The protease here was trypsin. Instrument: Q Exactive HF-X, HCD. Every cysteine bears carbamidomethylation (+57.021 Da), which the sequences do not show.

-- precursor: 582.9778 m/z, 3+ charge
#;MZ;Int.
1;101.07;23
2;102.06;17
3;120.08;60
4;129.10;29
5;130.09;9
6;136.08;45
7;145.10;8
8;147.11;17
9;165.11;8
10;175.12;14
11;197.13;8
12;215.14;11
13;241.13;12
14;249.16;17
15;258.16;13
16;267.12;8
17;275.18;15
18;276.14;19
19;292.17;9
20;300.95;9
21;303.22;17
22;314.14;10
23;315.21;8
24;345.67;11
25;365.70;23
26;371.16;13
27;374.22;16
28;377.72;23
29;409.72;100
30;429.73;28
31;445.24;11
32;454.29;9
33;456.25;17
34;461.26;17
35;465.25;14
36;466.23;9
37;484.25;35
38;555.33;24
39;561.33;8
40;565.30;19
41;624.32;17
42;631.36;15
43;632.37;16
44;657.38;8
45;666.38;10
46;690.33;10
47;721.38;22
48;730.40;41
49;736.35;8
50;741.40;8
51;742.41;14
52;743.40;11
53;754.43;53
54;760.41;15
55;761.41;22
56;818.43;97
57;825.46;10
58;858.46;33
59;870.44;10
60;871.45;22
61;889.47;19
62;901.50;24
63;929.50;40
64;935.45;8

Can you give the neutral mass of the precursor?
1745.912 Da. Working: subtract the proton mass 1.00728 from the m/z, then multiply by 3.

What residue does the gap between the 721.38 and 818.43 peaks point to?
The gap comes to 97.05. The residue that fits is proline (P), residue mass 97.05.

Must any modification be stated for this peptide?
Yes, the peptide is modified: oxidation on M12.

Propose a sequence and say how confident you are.
1. TRPVEFQAPGVM(ox)DRK	confident, 99%

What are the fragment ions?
{"409.72": "y7++", "818.43": "y7", "120.08": "imm F", "754.43": "y7-CH4SO", "730.40": "b6", "929.50": "b8", "858.46": "b7", "129.10": "y1-H2O", "429.73": "b7++", "901.50": "a8", "101.07": "imm Q", "365.70": "b6++", "377.72": "y7-CH4SO++", "721.38": "y6", "889.47": "y8", "276.14": "FQ internal", "147.11": "y1", "102.06": "imm E", "303.22": "y2", "465.25": "b8++", "258.16": "b2", "241.13": "b2-NH3", "445.24": "y8++", "825.46": "y8-CH4SO", "130.09": "y1-NH3", "454.29": "b4", "292.17": "b5++", "197.13": "PV internal", "657.38": "y6-CH4SO"}

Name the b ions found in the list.
b2, b4, b5, b6, b7 and b8.

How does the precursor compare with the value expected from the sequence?
With a calculated m/z of 582.9700, the error comes to +13.3 ppm.

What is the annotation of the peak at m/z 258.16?
For m/z 258.16, the assignment is b2: the first 2 residues (TR), charge 1+.

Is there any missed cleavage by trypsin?
1, after R14.